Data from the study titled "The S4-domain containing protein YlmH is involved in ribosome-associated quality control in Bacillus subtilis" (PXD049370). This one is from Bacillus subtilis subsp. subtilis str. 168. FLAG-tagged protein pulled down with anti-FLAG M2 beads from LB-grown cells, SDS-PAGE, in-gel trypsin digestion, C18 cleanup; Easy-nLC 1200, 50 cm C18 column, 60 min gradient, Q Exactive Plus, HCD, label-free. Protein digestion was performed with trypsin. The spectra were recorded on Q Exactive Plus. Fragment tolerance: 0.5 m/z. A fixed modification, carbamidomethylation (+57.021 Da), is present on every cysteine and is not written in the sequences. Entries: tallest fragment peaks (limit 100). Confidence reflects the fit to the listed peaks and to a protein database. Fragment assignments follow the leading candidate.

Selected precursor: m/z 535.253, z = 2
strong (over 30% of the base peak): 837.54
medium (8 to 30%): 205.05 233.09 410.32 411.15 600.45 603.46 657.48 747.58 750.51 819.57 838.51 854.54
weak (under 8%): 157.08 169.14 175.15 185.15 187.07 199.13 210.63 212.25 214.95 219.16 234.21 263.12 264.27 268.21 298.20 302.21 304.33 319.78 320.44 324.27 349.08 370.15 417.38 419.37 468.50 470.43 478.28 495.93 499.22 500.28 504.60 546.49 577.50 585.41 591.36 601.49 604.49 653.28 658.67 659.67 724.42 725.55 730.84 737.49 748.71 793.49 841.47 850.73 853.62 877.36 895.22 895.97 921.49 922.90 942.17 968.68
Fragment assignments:
  175.15 y1
  233.09 b2
  302.21 b3-H2O
  304.33 y2
  410.32 y7-H2O^2+
  417.38 y3
  419.37 y7^2+
  546.49 y4
  585.41 y5-H2O
  603.46 y5
  604.49 y5 isotope
  653.28 b6
  750.51 y6
  819.57 y7-H2O
  837.54 y7
  838.51 y7 isotope
Best match: TMSFGELER
Confidence in the match: secure, 99%
Mods: none | Chemical formula: C45H72N12O16S | Explained intensity: 52% | Bonds covered: 7 of 8 | Protein: Catabolic NAD-specific glutamate dehydrogenase RocG (rocG, P39633) | Protein positions: 125-133 | Order not fixed by the main ion series: T1-M2